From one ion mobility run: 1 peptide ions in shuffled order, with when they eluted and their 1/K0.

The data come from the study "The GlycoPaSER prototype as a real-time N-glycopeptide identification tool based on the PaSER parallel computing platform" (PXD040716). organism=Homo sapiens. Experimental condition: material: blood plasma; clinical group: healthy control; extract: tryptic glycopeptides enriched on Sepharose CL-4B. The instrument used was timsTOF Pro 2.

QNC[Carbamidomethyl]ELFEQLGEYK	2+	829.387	11.1	1.109